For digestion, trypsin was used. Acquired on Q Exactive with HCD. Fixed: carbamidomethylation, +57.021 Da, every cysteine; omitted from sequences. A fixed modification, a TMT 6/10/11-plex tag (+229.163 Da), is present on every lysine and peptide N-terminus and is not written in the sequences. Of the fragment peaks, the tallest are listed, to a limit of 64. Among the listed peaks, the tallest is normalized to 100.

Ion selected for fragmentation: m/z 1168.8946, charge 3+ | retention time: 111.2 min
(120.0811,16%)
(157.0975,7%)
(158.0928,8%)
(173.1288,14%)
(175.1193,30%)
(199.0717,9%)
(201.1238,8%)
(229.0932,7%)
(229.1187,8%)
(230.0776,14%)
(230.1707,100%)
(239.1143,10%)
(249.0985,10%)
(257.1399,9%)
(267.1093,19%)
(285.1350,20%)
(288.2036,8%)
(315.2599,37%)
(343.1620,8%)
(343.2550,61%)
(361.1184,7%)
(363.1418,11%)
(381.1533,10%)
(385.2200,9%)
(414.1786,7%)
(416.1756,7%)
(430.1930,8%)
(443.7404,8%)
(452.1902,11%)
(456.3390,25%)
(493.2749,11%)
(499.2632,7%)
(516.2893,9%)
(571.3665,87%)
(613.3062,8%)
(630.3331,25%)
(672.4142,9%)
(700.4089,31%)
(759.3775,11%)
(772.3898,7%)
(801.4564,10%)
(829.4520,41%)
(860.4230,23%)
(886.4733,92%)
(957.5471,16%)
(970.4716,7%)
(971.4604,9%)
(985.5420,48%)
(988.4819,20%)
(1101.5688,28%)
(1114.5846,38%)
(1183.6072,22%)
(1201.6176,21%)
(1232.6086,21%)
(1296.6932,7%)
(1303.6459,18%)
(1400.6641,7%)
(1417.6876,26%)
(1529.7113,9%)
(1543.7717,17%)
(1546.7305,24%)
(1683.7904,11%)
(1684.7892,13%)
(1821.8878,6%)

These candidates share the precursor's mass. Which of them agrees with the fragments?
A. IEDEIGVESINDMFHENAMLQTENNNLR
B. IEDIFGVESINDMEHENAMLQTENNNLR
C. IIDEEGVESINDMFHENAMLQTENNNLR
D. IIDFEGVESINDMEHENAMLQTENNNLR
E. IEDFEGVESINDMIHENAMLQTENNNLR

Choice C (IIDEEGVESINDMFHENAMLQTENNNLR).

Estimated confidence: firm, 99%
Labelled peaks: whole tag = 230.1707; b6 = 886.4733; b3 = 571.3665; b1 = 343.2550; b7 = 985.5420; b5 = 829.4520; b8 = 1114.5846; a1 = 315.2599; b4 = 700.4089; y1 = 175.1193; y9 = 1101.5688; y12 = 1417.6876; y5 = 630.3331; b2 = 456.3390; y13 = 1546.7305; y7 = 860.4230; b9-H2O = 1183.6072; b9 = 1201.6176; y10 = 1232.6086; y8 = 988.4819; int FH = 285.1350; int HE = 267.1093; y11 = 1303.6459; b12 = 1543.7717; a7 = 957.5471; immonium F = 120.0811; int SI-CO = 173.1288; int ND = 230.0776; y14 iso1 = 1684.7892; y14 = 1683.7904; int HENA = 452.1902; int HEN-H2O = 363.1418; y6 = 759.3775; int HE-CO = 239.1143; int HEN = 381.1533; int HE-H2O = 249.0985; a5 = 801.4564; a4 = 672.4142; y13-NH3 = 1529.7113; y4 = 516.2893; int FH-CO = 257.1399; y3-NH3 = 385.2200; y8-NH3 = 971.4604; int SI = 201.1238; y1-NH3 = 158.0928; y5-NH3 = 613.3062; int SIND = 430.1930; int IND = 343.1620; y2 = 288.2036; int ID = 229.1187; y8-H2O = 970.4716; y4-NH3 = 499.2632; int FHE = 414.1786; int NDM = 361.1184; int MFH = 416.1756; int NN = 229.0932; b10-H2O = 1296.6932; y12-NH3 = 1400.6641; int GV = 157.0975; b14 = 1821.8878